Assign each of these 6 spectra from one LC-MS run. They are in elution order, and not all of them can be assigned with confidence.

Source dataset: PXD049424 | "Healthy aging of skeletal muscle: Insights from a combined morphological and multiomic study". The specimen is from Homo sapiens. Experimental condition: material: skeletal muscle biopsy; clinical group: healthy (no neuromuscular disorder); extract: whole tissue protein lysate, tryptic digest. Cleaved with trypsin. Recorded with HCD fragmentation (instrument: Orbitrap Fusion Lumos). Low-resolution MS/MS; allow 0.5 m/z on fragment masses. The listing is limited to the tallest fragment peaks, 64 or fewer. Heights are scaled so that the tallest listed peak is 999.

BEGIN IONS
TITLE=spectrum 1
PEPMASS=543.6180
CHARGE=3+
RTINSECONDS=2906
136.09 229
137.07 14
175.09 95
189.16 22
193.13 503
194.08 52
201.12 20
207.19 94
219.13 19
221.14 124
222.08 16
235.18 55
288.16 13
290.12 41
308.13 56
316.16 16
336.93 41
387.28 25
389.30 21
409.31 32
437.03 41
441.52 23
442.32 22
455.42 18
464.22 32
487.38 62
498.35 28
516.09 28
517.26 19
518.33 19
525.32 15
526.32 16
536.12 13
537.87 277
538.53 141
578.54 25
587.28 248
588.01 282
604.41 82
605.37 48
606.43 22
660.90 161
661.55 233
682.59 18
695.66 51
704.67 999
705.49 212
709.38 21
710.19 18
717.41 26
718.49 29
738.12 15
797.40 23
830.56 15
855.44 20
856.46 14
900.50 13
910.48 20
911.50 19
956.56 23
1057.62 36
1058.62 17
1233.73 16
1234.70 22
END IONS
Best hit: GYSFVTTAEREIVR isolated at M+1, fairly confident, 90%
Assigned peaks:
175.09  y1
387.28  y3
336.93  y5^2+
487.38  y8^2+
537.87  y9^2+
587.28  y10^2+
660.90  y11^2+
704.67  y12^2+
221.14  b2
308.13  b3
498.35  y4-H2O
1057.62  y9-NH3
290.12  b3-H2O
718.49  b13-H2O^2+
193.13  a2
136.09  imm Y
1058.62  y9-NH3 13C

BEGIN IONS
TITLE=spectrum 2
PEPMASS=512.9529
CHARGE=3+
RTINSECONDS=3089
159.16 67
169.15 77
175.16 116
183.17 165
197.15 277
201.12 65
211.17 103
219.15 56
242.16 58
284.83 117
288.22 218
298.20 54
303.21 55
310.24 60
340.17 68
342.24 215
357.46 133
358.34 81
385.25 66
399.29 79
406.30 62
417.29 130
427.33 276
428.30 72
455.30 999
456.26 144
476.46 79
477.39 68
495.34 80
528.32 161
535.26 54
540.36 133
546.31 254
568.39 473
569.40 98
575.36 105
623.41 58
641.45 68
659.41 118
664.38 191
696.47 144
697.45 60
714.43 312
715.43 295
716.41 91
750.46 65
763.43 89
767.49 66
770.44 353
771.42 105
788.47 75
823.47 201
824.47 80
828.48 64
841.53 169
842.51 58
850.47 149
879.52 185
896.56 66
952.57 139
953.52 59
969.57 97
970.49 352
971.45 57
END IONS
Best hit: no peptide assigned

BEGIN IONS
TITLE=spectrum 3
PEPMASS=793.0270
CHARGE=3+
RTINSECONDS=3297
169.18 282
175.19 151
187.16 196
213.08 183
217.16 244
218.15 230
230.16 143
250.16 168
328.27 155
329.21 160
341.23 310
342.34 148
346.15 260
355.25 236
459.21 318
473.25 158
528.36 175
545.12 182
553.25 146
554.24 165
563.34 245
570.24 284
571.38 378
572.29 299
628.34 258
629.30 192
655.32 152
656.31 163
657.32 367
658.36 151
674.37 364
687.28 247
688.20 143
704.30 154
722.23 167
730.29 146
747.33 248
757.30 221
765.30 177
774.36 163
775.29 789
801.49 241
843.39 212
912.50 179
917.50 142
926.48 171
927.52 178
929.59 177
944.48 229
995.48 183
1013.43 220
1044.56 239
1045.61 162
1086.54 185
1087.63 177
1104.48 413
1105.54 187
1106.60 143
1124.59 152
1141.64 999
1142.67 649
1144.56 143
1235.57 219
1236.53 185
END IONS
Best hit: NYLHEWTC(+57.02)MPDQNDIIQAK isolated at M+1, leaning, 80%; or another sequence or form, doubtful, 20%
Assigned peaks:
218.15  y2
346.15  y3
459.21  y4
230.16  y4^2+
687.28  y6
801.49  y7
929.59  y8
1044.56  y9
1141.64  y10
571.38  y10^2+
528.36  b4
657.32  b5
843.39  b6
944.48  b7
1104.48  b8
1235.57  b9
912.50  y8-NH3
1124.59  y10-NH3
926.48  b7-H2O
1086.54  b8-H2O
250.16  a2
329.21  y3-NH3 or b5^2+
658.36  b5 13C
688.20  y6 13C
1045.61  y9 13C
1105.54  b8 13C
1142.67  y10 13C
1236.53  b9 13C

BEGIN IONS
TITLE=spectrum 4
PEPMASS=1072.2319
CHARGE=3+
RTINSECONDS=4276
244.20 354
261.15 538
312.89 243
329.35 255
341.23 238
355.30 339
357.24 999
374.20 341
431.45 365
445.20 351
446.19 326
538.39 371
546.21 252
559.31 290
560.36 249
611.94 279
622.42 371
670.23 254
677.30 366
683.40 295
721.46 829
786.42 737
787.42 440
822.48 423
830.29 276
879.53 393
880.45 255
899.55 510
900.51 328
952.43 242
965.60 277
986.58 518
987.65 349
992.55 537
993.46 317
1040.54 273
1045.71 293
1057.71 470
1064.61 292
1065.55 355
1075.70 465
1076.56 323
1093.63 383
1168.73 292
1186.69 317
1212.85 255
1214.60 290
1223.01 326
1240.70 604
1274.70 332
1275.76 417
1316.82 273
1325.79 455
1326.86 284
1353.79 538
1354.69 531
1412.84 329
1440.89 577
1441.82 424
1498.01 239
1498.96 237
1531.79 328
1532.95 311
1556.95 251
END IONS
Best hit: RTVPPAVTGITFLSGGQSEEEASINLNAINK isolated at M+1, fairly confident, 90%
Assigned peaks:
261.15  y2
374.20  y3
445.20  y4
559.31  y5
786.42  y7
899.55  y8
986.58  y9
1057.71  y10
1186.69  y11
1531.79  y14
830.29  y15^2+
357.24  b3
622.42  b6
721.46  b7
822.48  b8
879.53  b9
992.55  b10
1093.63  b11
1240.70  b12
1353.79  b13
1440.89  b14
1214.60  b24^2+
1040.54  y10-NH3
611.94  b12-H2O^2+
329.35  a3
787.42  y7 13C
880.45  b9 13C
900.51  y8 13C
993.46  b10 13C
1354.69  b13 13C
1441.82  b14 13C
1532.95  y14 13C

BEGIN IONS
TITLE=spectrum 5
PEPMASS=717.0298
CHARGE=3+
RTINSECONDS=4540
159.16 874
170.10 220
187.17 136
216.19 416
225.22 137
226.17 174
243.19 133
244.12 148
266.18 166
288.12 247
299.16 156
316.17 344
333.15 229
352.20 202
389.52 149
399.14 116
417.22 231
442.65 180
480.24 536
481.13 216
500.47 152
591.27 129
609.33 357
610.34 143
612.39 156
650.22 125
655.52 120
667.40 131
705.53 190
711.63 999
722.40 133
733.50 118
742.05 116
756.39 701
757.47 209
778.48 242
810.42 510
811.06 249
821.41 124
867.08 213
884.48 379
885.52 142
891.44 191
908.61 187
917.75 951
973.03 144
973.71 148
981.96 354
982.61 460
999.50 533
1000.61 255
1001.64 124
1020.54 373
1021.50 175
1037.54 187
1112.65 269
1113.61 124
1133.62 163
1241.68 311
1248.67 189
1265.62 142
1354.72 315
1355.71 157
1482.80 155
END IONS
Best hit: WETLHQLEIDKFEFGEK, confident, 99%
Assigned peaks:
333.15  y3
480.24  y4
609.33  y5
756.39  y6
884.48  y7
999.50  y8
500.47  y8^2+
1112.65  y9
1241.68  y10
1354.72  y11
1482.80  y12
742.05  y12^2+
810.42  y13^2+
867.08  y14^2+
917.75  y15^2+
981.96  y16^2+
316.17  b2
417.22  b3
667.40  b5
1037.54  b8
1265.62  b10
591.27  y5-H2O
973.03  y16-H2O^2+
399.14  b3-H2O
778.48  b6-NH3
891.44  b7-NH3
1133.62  b9-NH3
288.12  a2
612.39  y10-H2O^2+ or y15^3+
908.61  b7 or y15-H2O^2+
159.16  imm W
481.13  y4 13C
610.34  y5 13C
757.47  y6 13C
885.52  y7 13C
1000.61  y8 13C
1113.61  y9 13C
1355.71  y11 13C

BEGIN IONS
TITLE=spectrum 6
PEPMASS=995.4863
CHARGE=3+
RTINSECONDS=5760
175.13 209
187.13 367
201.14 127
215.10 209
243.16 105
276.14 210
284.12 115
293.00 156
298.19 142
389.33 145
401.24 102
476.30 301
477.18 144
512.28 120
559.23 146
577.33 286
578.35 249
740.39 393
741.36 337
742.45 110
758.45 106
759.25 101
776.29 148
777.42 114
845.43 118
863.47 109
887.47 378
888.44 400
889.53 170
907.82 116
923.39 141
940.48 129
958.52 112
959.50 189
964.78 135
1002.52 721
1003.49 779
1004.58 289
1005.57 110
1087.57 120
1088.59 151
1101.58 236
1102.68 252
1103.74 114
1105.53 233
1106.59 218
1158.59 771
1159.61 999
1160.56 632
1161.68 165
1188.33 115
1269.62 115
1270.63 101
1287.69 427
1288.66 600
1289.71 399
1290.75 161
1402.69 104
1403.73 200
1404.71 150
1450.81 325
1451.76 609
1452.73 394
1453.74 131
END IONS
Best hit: TLSSSTQASIEIDSLYEGVDFYTSITR isolated at M+1, fairly confident, 85%; or another sequence or form, doubtful, 15%
Assigned peaks:
175.13  y1
276.14  y2
389.33  y3
740.39  y6
887.47  y7
1002.52  y8
1101.58  y9
1158.59  y10
1287.69  y11
1450.81  y12
215.10  b2
776.29  b8
863.47  b9
1105.53  b11
1269.62  y11-H2O
284.12  b3-H2O
845.43  b9-H2O
958.52  b10-H2O
959.50  b10-NH3
1087.57  b11-H2O
1088.59  b11-NH3
1402.69  b14-H2O
187.13  a2
476.30  y4 or b5
577.33  y5 or b6
758.45  b15-H2O^2+ or b8-H2O